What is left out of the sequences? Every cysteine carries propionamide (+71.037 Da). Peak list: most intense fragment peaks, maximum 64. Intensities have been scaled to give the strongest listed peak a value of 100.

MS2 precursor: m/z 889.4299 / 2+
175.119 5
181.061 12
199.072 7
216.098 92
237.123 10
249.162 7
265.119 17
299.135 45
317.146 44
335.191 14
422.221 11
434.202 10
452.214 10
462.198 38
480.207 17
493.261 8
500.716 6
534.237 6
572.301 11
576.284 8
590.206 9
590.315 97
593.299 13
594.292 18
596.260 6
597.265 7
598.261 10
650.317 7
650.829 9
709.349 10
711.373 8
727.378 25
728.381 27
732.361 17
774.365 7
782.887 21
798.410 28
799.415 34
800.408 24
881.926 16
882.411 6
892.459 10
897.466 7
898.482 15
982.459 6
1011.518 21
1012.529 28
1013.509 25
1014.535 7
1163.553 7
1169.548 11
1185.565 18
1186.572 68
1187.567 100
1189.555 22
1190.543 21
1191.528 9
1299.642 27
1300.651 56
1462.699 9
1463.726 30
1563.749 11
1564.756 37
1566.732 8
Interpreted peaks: 199.072 b2-NH3 | 216.098 b2 | 299.135 b3-H2O | 317.146 b3 | 335.191 y3 | 422.221 y4 | 452.214 a4 | 462.198 b4-H2O | 480.207 b4 | 493.261 y5 | 572.301 y6-H2O | 590.315 y6 | 593.299 b5 | 727.378 y7 | 798.410 y8 | 897.466 y9 | 1011.518 y10 | 1185.565 y11
Assignment: SQTYICNVAHPASSTK
Assignment confidence: 99%
PTMs: only the fixed ones
Monoisotopic mass: 1776.8465 Da
Error: -0.7 ppm
Share of listed intensity explained: 38%
Bonds covered: 12 of 15
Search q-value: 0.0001
Order not shown by the fragments: S1-Q2, S14-K16

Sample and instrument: Enzyme: trypsin. Setup: Orbitrap Exploris 240, HCD.